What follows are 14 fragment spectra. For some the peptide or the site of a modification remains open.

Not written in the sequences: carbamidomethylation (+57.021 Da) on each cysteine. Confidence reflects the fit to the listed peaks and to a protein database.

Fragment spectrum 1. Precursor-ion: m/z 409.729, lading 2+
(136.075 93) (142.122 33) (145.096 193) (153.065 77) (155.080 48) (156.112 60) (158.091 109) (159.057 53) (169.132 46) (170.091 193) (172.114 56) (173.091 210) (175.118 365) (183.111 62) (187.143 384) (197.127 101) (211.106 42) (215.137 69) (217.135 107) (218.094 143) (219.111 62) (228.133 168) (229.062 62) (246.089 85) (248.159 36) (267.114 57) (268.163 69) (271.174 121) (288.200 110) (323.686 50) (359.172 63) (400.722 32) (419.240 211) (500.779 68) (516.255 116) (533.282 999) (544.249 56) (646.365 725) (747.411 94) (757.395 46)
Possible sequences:
#1 ATINMLR (confidence 98%)
Bonds covered: 6 of 6 | Source protein: Large ribosomal subunit protein uL30 (MGAL_10B033177, A0A8B6E6I0) | Protein's organism: Mytilus galloprovincialis | Precursor neutral mass: 817.443 Da
Ions assigned:
(136.075 93) [n/a] (142.122 33) [n/a] (145.096 193) [a2] (153.065 77) [n/a] (155.080 48) [b2-H2O] (156.112 60) [n/a] (158.091 109) [y1-NH3] (159.057 53) [n/a] (169.132 46) [n/a] (170.091 193) [n/a] (172.114 56) [n/a] (173.091 210) [b2] (175.118 365) [y1] (183.111 62) [n/a] (187.143 384) [int(TI-CO)] (197.127 101) [int(TI-H2O)] (211.106 42) [n/a] (215.137 69) [int(TI)] (217.135 107) [n/a] (218.094 143) [int(NM-CO)] (219.111 62) [n/a] (228.133 168) [int(IN)] (229.062 62) [n/a] (246.089 85) [int(NM)] (248.159 36) [n/a] (267.114 57) [n/a] (268.163 69) [b3-H2O] (271.174 121) [y2-NH3] (288.200 110) [y2] (323.686 50) [y5++] (359.172 63) [int(INM)] (400.722 32) [prec-H2O++] (419.240 211) [y3] (500.779 68) [n/a] (516.255 116) [y4-NH3] (533.282 999) [y4] (544.249 56) [n/a] (646.365 725) [y5] (747.411 94) [y6] (757.395 46) [n/a]

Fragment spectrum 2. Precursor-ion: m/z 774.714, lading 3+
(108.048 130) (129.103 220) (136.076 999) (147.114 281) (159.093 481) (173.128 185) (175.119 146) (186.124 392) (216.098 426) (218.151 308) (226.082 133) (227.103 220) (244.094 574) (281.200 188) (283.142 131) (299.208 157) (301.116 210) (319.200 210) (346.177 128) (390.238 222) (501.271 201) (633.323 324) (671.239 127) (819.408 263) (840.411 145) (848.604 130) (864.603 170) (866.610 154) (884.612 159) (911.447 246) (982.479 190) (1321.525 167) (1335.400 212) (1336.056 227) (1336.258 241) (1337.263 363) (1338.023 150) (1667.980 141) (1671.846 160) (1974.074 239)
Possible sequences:
#1 GKIYSINEGYSQYWDQATAK (confidence 90%)
Bonds covered: 9 of 19 | Source protein: fructose-bisphosphatase (MGAL_10B059174, A0A8B6FY69) | Protein's organism: Mytilus galloprovincialis | Precursor neutral mass: 2321.120 Da
Ions assigned:
(108.048 130) [n/a] (129.103 220) [y1-H2O] (136.076 999) [Imm-Y] (147.114 281) [y1] (159.093 481) [Imm-W] (173.128 185) [n/a] (175.119 146) [n/a] (186.124 392) [b2] (216.098 426) [int(SQ)] (218.151 308) [y2] (226.082 133) [int(NE-H2O)] (227.103 220) [n/a] (244.094 574) [int(NE)] (281.200 188) [b3-H2O] (283.142 131) [n/a] (299.208 157) [b3] (301.116 210) [int(NEG)] (319.200 210) [y3] (346.177 128) [n/a] (390.238 222) [y4] (501.271 201) [y5-NH3] (633.323 324) [y6] (671.239 127) [n/a] (819.408 263) [y7] (840.411 145) [n/a] (848.604 130) [n/a] (864.603 170) [n/a] (866.610 154) [n/a] (884.612 159) [n/a] (911.447 246) [n/a] (982.479 190) [y8] (1321.525 167) [n/a] (1335.400 212) [n/a] (1336.056 227) [n/a] (1336.258 241) [n/a] (1337.263 363) [n/a] (1338.023 150) [n/a] (1667.980 141) [n/a] (1671.846 160) [n/a] (1974.074 239) [n/a]

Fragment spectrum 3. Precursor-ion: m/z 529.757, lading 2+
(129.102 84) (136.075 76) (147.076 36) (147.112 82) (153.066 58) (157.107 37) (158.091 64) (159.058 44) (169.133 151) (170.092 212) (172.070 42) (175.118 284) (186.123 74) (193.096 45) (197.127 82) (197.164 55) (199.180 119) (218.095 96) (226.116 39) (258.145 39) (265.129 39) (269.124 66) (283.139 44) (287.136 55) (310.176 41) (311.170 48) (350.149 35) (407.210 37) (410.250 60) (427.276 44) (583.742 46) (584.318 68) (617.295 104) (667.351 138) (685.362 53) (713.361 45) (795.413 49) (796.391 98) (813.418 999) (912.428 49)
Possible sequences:
#1 NMPVNGNGKQ (confidence 40%)
#2 something else (confidence 60%)
Precursor neutral mass: 1057.499 Da
Ions assigned:
(129.102 84) [n/a] (136.075 76) [n/a] (147.076 36) [y1] (147.112 82) [n/a] (153.066 58) [n/a] (157.107 37) [n/a] (158.091 64) [n/a] (159.058 44) [n/a] (169.133 151) [n/a] (170.092 212) [n/a] (172.070 42) [n/a] (175.118 284) [n/a] (186.123 74) [n/a] (193.096 45) [n/a] (197.127 82) [n/a] (197.164 55) [n/a] (199.180 119) [n/a] (218.095 96) [a2] (226.116 39) [n/a] (258.145 39) [y2-NH3] (265.129 39) [n/a] (269.124 66) [n/a] (283.139 44) [n/a] (287.136 55) [n/a] (310.176 41) [n/a] (311.170 48) [int(PVN)] (350.149 35) [n/a] (407.210 37) [y8++] (410.250 60) [n/a] (427.276 44) [n/a] (583.742 46) [n/a] (584.318 68) [n/a] (617.295 104) [y6] (667.351 138) [n/a] (685.362 53) [n/a] (713.361 45) [n/a] (795.413 49) [n/a] (796.391 98) [y8-NH3] (813.418 999) [y8] (912.428 49) [b9]

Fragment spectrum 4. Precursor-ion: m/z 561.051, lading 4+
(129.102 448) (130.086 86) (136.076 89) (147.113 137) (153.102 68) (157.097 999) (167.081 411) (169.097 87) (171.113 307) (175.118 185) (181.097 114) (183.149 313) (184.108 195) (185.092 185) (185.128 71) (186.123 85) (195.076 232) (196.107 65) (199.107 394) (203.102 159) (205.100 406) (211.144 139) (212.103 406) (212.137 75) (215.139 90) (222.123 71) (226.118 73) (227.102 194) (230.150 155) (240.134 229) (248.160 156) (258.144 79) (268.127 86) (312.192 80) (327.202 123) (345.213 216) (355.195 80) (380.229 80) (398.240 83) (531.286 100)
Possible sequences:
#1 TMPNPTKAPITPEKTTTSPTK (confidence 60%)
#2 something else (confidence 40%)
Precursor neutral mass: 2240.175 Da
Ions assigned:
(129.102 448) [y1-H2O] (130.086 86) [y1-NH3] (136.076 89) [n/a] (147.113 137) [y1] (153.102 68) [n/a] (157.097 999) [n/a] (167.081 411) [n/a] (169.097 87) [n/a] (171.113 307) [n/a] (175.118 185) [n/a] (181.097 114) [n/a] (183.149 313) [n/a] (184.108 195) [n/a] (185.092 185) [n/a] (185.128 71) [n/a] (186.123 85) [n/a] (195.076 232) [n/a] (196.107 65) [n/a] (199.107 394) [n/a] (203.102 159) [n/a] (205.100 406) [a2] (211.144 139) [n/a] (212.103 406) [n/a] (212.137 75) [n/a] (215.139 90) [n/a] (222.123 71) [n/a] (226.118 73) [n/a] (227.102 194) [n/a] (230.150 155) [y2-H2O] (240.134 229) [n/a] (248.160 156) [y2] (258.144 79) [y5-H2O++] (268.127 86) [n/a] (312.192 80) [n/a] (327.202 123) [y3-H2O] (345.213 216) [y3] (355.195 80) [n/a] (380.229 80) [n/a] (398.240 83) [n/a] (531.286 100) [n/a]

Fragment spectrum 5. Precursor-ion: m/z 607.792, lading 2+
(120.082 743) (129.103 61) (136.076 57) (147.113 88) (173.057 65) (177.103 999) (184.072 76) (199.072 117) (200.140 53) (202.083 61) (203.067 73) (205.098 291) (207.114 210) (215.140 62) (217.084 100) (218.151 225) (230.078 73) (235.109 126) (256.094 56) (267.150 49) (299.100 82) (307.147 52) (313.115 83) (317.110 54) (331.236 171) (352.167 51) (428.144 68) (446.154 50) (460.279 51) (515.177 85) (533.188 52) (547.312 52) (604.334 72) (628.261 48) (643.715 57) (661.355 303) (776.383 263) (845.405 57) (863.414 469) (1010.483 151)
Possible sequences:
#1 GFFLAENMSAK (confidence 35%)
#2 something else (confidence 65%)
Precursor neutral mass: 1213.569 Da
Ions assigned:
(120.082 743) [Imm-F] (129.103 61) [y1-H2O] (136.076 57) [n/a] (147.113 88) [y1] (173.057 65) [n/a] (177.103 999) [a2] (184.072 76) [n/a] (199.072 117) [n/a] (200.140 53) [y2-H2O] (202.083 61) [n/a] (203.067 73) [n/a] (205.098 291) [b2] (207.114 210) [n/a] (215.140 62) [n/a] (217.084 100) [n/a] (218.151 225) [y2] (230.078 73) [n/a] (235.109 126) [n/a] (256.094 56) [n/a] (267.150 49) [n/a] (299.100 82) [n/a] (307.147 52) [n/a] (313.115 83) [n/a] (317.110 54) [n/a] (331.236 171) [n/a] (352.167 51) [b3] (428.144 68) [n/a] (446.154 50) [n/a] (460.279 51) [n/a] (515.177 85) [n/a] (533.188 52) [n/a] (547.312 52) [n/a] (604.334 72) [n/a] (628.261 48) [n/a] (643.715 57) [n/a] (661.355 303) [n/a] (776.383 263) [n/a] (845.405 57) [n/a] (863.414 469) [n/a] (1010.483 151) [n/a]

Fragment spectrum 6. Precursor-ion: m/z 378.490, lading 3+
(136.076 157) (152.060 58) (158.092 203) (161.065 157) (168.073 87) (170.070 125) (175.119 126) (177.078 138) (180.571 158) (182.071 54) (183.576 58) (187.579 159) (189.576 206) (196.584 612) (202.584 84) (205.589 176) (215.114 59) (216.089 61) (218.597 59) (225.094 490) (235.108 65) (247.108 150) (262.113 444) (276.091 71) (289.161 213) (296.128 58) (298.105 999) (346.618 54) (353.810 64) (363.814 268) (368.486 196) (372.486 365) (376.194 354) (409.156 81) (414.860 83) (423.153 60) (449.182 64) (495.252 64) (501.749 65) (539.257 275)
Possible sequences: unidentified
Precursor neutral mass: 1132.448 Da

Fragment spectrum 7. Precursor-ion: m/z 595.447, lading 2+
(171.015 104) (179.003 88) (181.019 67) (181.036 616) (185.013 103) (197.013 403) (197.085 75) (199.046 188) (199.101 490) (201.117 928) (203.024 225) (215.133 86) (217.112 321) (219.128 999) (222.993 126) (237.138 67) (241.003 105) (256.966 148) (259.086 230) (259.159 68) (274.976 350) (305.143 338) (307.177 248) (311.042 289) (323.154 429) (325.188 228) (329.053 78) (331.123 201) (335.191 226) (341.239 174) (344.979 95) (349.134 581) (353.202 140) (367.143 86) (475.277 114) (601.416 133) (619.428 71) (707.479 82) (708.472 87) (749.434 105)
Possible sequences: no peptide assigned
Precursor neutral mass: 1188.879 Da

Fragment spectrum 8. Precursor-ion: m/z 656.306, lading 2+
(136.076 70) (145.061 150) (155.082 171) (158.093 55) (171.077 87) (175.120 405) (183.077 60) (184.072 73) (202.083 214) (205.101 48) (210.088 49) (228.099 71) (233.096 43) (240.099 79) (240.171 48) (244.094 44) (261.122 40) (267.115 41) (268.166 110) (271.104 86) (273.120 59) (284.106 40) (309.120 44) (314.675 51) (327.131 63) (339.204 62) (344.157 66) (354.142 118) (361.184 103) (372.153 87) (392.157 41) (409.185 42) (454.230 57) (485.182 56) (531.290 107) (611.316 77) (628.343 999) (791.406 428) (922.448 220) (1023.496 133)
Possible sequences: none found
Precursor neutral mass: 1310.597 Da

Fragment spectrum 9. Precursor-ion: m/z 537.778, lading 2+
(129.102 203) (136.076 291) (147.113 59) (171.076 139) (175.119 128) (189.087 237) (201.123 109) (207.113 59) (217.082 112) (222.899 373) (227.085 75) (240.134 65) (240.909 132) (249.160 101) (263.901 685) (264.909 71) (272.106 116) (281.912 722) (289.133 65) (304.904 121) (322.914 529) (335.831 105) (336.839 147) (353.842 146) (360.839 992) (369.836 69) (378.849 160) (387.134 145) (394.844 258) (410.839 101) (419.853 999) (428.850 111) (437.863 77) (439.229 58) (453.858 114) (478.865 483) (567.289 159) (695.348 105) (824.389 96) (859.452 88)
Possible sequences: unknown
Precursor neutral mass: 1073.541 Da

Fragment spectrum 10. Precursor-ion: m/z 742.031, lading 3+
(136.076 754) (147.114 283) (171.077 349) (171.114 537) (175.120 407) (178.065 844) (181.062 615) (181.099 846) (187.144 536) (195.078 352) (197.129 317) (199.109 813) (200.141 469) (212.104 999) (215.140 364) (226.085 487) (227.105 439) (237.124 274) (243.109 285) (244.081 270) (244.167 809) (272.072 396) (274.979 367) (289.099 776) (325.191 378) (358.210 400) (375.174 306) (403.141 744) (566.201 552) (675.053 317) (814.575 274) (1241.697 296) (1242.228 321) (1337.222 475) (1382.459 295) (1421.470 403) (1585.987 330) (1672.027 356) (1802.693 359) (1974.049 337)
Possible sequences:
#1 CQNYPNLPTYCTLIQNPK (confidence 90%)
Bonds covered: 6 of 17 | Source protein: Uncharacterized protein (MGAL_10B087221, A0A8B6CZF3) | Protein's organism: Mytilus galloprovincialis | Precursor neutral mass: 2223.071 Da
Ions assigned:
(136.076 754) [Imm-Y] (147.114 283) [y1] (171.077 349) [n/a] (171.114 537) [n/a] (175.120 407) [n/a] (178.065 844) [n/a] (181.062 615) [n/a] (181.099 846) [n/a] (187.144 536) [n/a] (195.078 352) [n/a] (197.129 317) [n/a] (199.109 813) [n/a] (200.141 469) [n/a] (212.104 999) [n/a] (215.140 364) [n/a] (226.085 487) [n/a] (227.105 439) [n/a] (237.124 274) [n/a] (243.109 285) [n/a] (244.081 270) [n/a] (244.167 809) [y2] (272.072 396) [b2-NH3] (274.979 367) [n/a] (289.099 776) [b2] (325.191 378) [int(PNL)] (358.210 400) [y3] (375.174 306) [int(CTL)] (403.141 744) [b3] (566.201 552) [b4] (675.053 317) [n/a] (814.575 274) [n/a] (1241.697 296) [n/a] (1242.228 321) [n/a] (1337.222 475) [n/a] (1382.459 295) [n/a] (1421.470 403) [n/a] (1585.987 330) [n/a] (1672.027 356) [n/a] (1802.693 359) [n/a] (1974.049 337) [n/a]

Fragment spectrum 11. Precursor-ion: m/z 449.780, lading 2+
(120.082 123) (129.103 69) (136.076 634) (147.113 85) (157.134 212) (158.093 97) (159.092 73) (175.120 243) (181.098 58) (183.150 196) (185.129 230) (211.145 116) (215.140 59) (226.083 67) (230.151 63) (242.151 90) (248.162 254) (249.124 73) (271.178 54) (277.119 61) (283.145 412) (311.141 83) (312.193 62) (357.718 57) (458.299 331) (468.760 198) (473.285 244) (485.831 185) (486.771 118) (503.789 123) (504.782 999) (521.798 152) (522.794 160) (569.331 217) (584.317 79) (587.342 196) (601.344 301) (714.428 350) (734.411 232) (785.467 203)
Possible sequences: no confident match
Precursor neutral mass: 897.545 Da

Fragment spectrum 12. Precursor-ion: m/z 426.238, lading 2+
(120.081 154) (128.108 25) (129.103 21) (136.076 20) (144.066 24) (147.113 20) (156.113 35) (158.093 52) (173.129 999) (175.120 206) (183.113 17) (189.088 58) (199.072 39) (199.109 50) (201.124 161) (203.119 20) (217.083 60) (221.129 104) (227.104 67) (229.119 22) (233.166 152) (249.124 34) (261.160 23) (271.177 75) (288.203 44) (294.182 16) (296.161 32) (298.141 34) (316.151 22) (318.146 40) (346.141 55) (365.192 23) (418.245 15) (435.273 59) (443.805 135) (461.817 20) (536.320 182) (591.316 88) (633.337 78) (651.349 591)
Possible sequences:
#1 SLDTFIR (confidence 80%)
#2 something else (confidence 20%)
Precursor neutral mass: 850.461 Da
Ions assigned:
(120.081 154) [Imm-F] (128.108 25) [n/a] (129.103 21) [n/a] (136.076 20) [n/a] (144.066 24) [n/a] (147.113 20) [n/a] (156.113 35) [n/a] (158.093 52) [y1-NH3] (173.129 999) [a2] (175.120 206) [y1] (183.113 17) [b2-H2O] (189.088 58) [int(DT-CO)] (199.072 39) [int(DT-H2O)] (199.109 50) [n/a] (201.124 161) [b2] (203.119 20) [n/a] (217.083 60) [int(DT)] (221.129 104) [int(TF-CO)] (227.104 67) [n/a] (229.119 22) [int(LD)] (233.166 152) [int(FI-CO)] (249.124 34) [int(TF)] (261.160 23) [int(FI)] (271.177 75) [y2-NH3] (288.203 44) [y2] (294.182 16) [n/a] (296.161 32) [n/a] (298.141 34) [b3-H2O] (316.151 22) [b3] (318.146 40) [n/a] (346.141 55) [n/a] (365.192 23) [n/a] (418.245 15) [y3-NH3] (435.273 59) [y3] (443.805 135) [n/a] (461.817 20) [n/a] (536.320 182) [y4] (591.316 88) [n/a] (633.337 78) [y5-H2O] (651.349 591) [y5]

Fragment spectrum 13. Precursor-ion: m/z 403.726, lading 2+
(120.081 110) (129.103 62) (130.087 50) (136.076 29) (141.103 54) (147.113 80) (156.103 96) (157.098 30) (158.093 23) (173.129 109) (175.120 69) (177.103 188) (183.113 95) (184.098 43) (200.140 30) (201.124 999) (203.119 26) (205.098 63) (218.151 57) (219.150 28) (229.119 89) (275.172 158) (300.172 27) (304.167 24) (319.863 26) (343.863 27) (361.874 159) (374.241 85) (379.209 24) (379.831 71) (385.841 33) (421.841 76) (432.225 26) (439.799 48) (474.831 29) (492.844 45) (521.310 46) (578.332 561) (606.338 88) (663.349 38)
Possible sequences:
#1 DLGFVGAK (confidence 95%)
Bonds covered: 6 of 7 | Source protein: L-rhamnonate dehydratase (MGAL_10B034202, A0A8B6FRM9) | Protein's organism: Mytilus galloprovincialis | Precursor neutral mass: 805.437 Da
Ions assigned:
(120.081 110) [Imm-F] (129.103 62) [y1-H2O] (130.087 50) [y1-NH3] (136.076 29) [n/a] (141.103 54) [n/a] (147.113 80) [y1] (156.103 96) [n/a] (157.098 30) [int(VG)] (158.093 23) [n/a] (173.129 109) [n/a] (175.120 69) [n/a] (177.103 188) [int(GF-CO)] (183.113 95) [n/a] (184.098 43) [n/a] (200.140 30) [y2-H2O] (201.124 999) [a2] (203.119 26) [n/a] (205.098 63) [int(GF)] (218.151 57) [y2] (219.150 28) [n/a] (229.119 89) [b2] (275.172 158) [y3] (300.172 27) [n/a] (304.167 24) [int(GFV)] (319.863 26) [n/a] (343.863 27) [n/a] (361.874 159) [n/a] (374.241 85) [y4] (379.209 24) [n/a] (379.831 71) [n/a] (385.841 33) [n/a] (421.841 76) [n/a] (432.225 26) [n/a] (439.799 48) [n/a] (474.831 29) [n/a] (492.844 45) [n/a] (521.310 46) [y5] (578.332 561) [y6] (606.338 88) [n/a] (663.349 38) [n/a]

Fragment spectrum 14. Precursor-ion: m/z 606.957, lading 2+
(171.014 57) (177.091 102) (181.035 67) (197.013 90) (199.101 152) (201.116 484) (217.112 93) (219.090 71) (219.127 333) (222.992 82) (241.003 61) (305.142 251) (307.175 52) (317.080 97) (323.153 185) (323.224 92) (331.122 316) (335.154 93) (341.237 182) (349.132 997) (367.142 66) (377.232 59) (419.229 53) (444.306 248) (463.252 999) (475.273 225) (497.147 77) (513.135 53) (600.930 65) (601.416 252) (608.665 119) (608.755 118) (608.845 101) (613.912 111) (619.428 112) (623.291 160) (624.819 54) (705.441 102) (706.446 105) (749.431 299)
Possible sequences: unknown
Precursor neutral mass: 1211.899 Da

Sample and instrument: Sampled organism(s): Mytilus galloprovincialis. The sample: material: digestive gland. Cleavage enzyme: trypsin. MS/MS acquired on LTQ Orbitrap Velos.